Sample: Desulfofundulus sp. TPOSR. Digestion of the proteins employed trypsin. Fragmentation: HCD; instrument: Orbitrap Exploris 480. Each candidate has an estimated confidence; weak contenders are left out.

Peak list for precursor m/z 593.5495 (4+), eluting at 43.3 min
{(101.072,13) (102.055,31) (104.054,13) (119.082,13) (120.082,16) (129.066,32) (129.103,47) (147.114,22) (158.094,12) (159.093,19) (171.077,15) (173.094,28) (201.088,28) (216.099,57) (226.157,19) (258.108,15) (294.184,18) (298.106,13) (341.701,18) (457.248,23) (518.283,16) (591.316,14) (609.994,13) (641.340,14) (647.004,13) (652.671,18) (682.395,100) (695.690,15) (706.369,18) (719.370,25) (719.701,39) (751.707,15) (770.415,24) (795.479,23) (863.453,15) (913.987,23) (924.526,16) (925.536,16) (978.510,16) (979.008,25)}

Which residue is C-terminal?
K, lysine.

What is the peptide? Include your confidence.
TNAEETWKMVEQELPKYFK
How sure: almost certain, 99%
Also possible: none found

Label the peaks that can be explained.
147.114 [y1], 294.184 [y2], 457.248 [y3], 682.395 [y5], 341.701 [y5++], 795.479 [y6], 924.526 [y7], 591.316 [y9++], 706.369 [y11++], 770.415 [y12++], 863.453 [y13++], 913.987 [y14++], 978.510 [y15++], 652.671 [y15+++], 695.690 [y16+++], 719.370 [y17+++], 216.099 [b2], 129.103 [y1-H2O], 518.283 [y8-NH3++], 173.094 [int AE-CO], 201.088 [int AE], 226.157 [int PK], 258.108 [int EQ], 101.072 [imm. Q], 102.055 [imm. E], 104.054 [imm. M], 120.082 [imm. F], 159.093 [imm. W], 719.701 [y17+++ isotope], 925.536 [y7 isotope], 979.008 [y15++ isotope]

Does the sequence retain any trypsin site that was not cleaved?
Yes: after K8 and K16 (2 in all).

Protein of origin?
2-oxoglutarate ferredoxin oxidoreductase subunit beta (SAMN02745219_02101, A0A1M6HU90, Desulfofundulus thermosubterraneus), residues 219 to 237.

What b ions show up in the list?
b2.